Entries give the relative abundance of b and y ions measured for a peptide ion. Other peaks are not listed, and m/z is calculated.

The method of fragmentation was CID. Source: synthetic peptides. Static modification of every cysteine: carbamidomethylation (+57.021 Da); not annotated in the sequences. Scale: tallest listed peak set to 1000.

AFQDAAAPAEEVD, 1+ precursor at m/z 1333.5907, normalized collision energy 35
604.273,30 (b(6))
659.288,1000 (y(6))
675.310,160 (b(7))
730.325,290 (y(7))
772.362,20 (b(8))
801.362,50 (y(8))
843.400,50 (b(9))
872.400,40 (y(9))
972.442,150 (b(10))
987.427,30 (y(10))
1101.485,260 (b(11))
1115.485,40 (y(11))
1200.553,540 (b(12))

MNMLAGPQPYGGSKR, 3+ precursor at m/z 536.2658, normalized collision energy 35
246.091,200 (b(2))
377.131,160 (b(3))
382.706,50 (y(7)++)
490.215,130 (b(4))
495.262,90 (y(9)++)
504.289,20 (y(5))
523.773,820 (y(10)++)
559.291,830 (y(11)++)
561.252,110 (b(5))
615.833,750 (y(12)++)
618.274,20 (b(6))
681.353,1000 (y(13)++)
738.375,370 (y(14)++)
764.405,50 (y(7))

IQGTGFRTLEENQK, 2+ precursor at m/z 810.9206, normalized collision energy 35
242.150,50 (b(2))
275.171,40 (y(2))
299.171,20 (b(3))
389.214,210 (y(3))
400.219,10 (b(4))
518.257,260 (y(4))
582.804,10 (y(9)++)
604.309,20 (b(6))
611.315,50 (y(10)++)
616.817,70 (b(11)++)
647.299,190 (y(5))
661.839,100 (y(11)++)
673.839,150 (b(12)++)
690.349,640 (y(12)++)
737.868,290 (b(13)++)
754.379,330 (y(13)++)
760.410,320 (b(7))
861.431,230 (y(7))
974.542,430 (b(9))
1017.532,100 (y(8))
1103.584,1000 (b(10))
1164.601,50 (y(9))
1221.622,120 (y(10))
1232.627,680 (b(11))
1322.670,30 (y(11))
1346.670,420 (b(12))
1379.691,330 (y(12))
1474.729,240 (b(13))

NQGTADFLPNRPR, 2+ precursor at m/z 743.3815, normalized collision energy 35
243.109,61 (b(2))
272.172,91 (y(2))
300.130,30 (b(3))
401.178,45 (b(4))
428.273,30 (y(3))
450.264,712 (y(7)++)
472.215,15 (b(5))
507.778,30 (y(8)++)
542.316,30 (y(4))
543.296,45 (y(9)++)
587.242,212 (b(6))
593.820,45 (y(10)++)
622.331,636 (y(11)++)
639.369,379 (y(5))
656.326,15 (b(12)++)
686.360,61 (y(12)++)
734.310,364 (b(7))
752.453,61 (y(6))
847.394,76 (b(8))
899.521,1000 (y(7))
1014.548,30 (y(8))
1085.585,15 (y(9))
1186.633,15 (y(10))
1214.591,106 (b(11))
1243.654,45 (y(11))
1311.644,30 (b(12))

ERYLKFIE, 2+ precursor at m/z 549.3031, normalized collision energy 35
261.145,420 (y(2))
268.658,30 (y(4)++)
286.151,50 (b(2))
345.700,20 (b(5)++)
408.213,70 (y(3))
419.235,300 (b(6)++)
449.214,40 (b(3))
475.777,1000 (b(7)++)
484.782,670 (y(7)++)
536.308,70 (y(4))
562.298,290 (b(4))
649.392,10 (y(5))
690.393,710 (b(5))
812.455,40 (y(6))
837.462,340 (b(6))
950.546,60 (b(7))

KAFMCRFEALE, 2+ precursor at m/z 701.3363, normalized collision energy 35
261.145,20 (y(2))
347.208,10 (b(3))
461.224,20 (y(4))
478.248,30 (b(4))
528.236,30 (y(8)++)
535.749,170 (b(8)++)
571.268,230 (b(9)++)
627.810,1000 (b(10)++)
637.289,60 (y(10)++)
638.279,10 (b(5))
764.394,30 (y(6))
794.380,30 (b(6))
924.424,120 (y(7))
941.448,30 (b(7))
1055.465,170 (y(8))
1070.491,80 (b(8))
1141.528,70 (b(9))
1202.533,200 (y(9))
1254.612,30 (b(10))
1273.570,200 (y(10))

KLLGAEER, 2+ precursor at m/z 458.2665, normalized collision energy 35
175.119,120 (y(1))
242.186,120 (b(2))
304.162,90 (y(2))
337.677,80 (y(6)++)
355.270,80 (b(3))
371.211,10 (b(7)++)
394.219,20 (y(7)++)
412.292,20 (b(4))
433.204,50 (y(3))
483.329,30 (b(5))
504.241,60 (y(4))
561.263,480 (y(5))
612.372,60 (b(6))
674.347,1000 (y(6))
741.414,150 (b(7))
787.431,600 (y(7))

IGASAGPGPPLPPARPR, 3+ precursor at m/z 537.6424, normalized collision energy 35
171.113,30 (b(2))
175.119,30 (y(1))
242.150,30 (b(3))
329.182,30 (b(4))
347.211,50 (y(6)++)
400.219,110 (b(5))
428.273,50 (y(3))
452.280,20 (y(8)++)
457.241,70 (b(6))
500.806,110 (y(9)++)
529.317,200 (y(10)++)
577.843,680 (y(11)++)
606.354,1000 (y(12)++)
611.315,20 (b(8))
641.873,200 (y(13)++)
685.389,370 (y(14)++)
693.415,20 (y(6))
720.907,320 (y(15)++)
749.418,520 (y(16)++)
918.504,20 (b(11))

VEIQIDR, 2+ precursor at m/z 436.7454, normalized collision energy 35
175.119,80 (y(1))
229.118,530 (b(2))
290.146,90 (y(2))
322.690,230 (y(5)++)
342.202,100 (b(3))
387.211,50 (y(6)++)
403.230,170 (y(3))
470.261,50 (b(4))
531.289,320 (y(4))
583.345,30 (b(5))
644.373,1000 (y(5))
698.372,20 (b(6))
773.415,60 (y(6))

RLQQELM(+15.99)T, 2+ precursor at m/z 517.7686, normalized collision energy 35
267.101,50 (y(2))
380.185,30 (y(3))
384.722,30 (b(6)++)
398.251,30 (b(3))
458.239,420 (b(7)++)
509.228,1000 (y(4))
526.310,20 (b(4))
637.286,20 (y(5))
655.352,30 (b(5))
768.436,120 (b(6))
915.472,20 (b(7))

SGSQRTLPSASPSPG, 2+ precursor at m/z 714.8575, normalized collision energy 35
260.124,40 (y(3))
357.177,250 (y(4))
444.209,330 (y(5))
515.246,30 (y(6))
516.253,50 (b(5))
536.773,40 (b(11)++)
585.299,40 (b(12)++)
599.315,20 (y(12)++)
602.278,30 (y(7))
617.300,60 (b(6))
628.815,360 (b(13)++)
642.831,10 (y(13)++)
677.341,20 (b(14)++)
699.331,790 (y(8))
730.384,1000 (b(7))
812.415,50 (y(9))
827.437,40 (b(8))
913.463,30 (y(10))
914.469,80 (b(9))
985.506,740 (b(10))
1069.564,20 (y(11))
1072.538,790 (b(11))
1256.623,420 (b(13))